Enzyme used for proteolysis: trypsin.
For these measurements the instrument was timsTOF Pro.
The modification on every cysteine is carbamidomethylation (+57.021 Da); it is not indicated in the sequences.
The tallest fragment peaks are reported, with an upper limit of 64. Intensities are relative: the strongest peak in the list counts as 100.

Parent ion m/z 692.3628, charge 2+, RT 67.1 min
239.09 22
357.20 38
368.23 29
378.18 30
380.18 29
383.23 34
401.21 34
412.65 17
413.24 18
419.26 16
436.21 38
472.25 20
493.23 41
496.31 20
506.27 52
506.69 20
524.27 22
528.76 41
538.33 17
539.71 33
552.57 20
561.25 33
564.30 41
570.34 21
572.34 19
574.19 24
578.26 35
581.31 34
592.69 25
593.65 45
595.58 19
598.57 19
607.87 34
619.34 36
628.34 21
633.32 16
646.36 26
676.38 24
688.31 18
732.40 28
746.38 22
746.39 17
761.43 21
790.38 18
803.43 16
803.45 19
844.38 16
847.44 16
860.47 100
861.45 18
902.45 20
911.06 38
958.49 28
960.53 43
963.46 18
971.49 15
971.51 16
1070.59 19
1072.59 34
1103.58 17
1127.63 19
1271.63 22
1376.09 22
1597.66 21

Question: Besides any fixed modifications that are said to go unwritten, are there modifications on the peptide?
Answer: Negative.

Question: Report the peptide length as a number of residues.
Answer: The peptide has 15 residues.

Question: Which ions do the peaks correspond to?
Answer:
* 378.18 = y3 +ACK
* 732.40 = y7
* 803.45 = y8 +A
* 860.47 = y9 +G
* 1070.59 = y11 +PL
* 1127.63 = y12 +G
* 628.34 = y13++ +Q
* 581.31 = b7
* 506.27 = b6-H2O

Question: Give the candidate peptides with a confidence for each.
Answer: GAQGPLGAGIALACK
ID confidence: 0.99